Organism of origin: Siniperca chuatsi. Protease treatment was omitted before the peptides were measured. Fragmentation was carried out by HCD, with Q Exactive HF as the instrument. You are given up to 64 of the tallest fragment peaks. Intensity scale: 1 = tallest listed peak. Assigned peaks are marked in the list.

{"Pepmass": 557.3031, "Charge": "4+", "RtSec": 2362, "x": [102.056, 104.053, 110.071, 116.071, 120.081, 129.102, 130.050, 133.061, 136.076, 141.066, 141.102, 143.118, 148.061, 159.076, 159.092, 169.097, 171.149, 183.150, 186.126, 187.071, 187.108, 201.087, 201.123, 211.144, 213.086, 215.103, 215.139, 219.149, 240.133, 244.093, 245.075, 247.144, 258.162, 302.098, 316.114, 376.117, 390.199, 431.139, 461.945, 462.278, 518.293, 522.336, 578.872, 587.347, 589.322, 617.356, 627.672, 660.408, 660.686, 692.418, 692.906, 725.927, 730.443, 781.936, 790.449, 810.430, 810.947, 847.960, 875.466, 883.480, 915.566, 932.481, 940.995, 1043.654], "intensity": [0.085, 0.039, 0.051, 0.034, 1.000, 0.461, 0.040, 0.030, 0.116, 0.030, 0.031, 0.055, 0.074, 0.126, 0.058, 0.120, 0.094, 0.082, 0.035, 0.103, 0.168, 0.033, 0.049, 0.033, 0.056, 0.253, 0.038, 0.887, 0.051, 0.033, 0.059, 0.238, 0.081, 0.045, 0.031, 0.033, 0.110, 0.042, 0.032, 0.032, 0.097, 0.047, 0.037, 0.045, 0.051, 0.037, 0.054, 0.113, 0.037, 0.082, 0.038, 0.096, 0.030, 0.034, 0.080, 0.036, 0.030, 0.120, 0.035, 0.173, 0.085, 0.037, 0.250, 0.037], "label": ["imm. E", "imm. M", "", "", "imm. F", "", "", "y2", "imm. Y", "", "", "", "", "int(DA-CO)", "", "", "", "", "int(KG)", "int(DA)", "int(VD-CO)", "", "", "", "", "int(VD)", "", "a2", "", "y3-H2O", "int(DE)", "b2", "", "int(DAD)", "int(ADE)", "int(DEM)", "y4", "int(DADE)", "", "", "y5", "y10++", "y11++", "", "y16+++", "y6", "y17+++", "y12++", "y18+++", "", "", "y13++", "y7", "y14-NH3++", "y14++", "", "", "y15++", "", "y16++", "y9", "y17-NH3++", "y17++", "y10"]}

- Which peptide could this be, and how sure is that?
  FVVDADEMYLKGKLVKKEGG
Assignment confidence: very strong, 99%

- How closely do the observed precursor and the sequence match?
  The theoretical m/z is 557.3014, which gives an error of +3.0 ppm.

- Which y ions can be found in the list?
  y2, y4, y5, y6, y7, y9, y10, y11, y12, y13, y14, y15, y16, y17 and y18.

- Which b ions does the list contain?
  b2.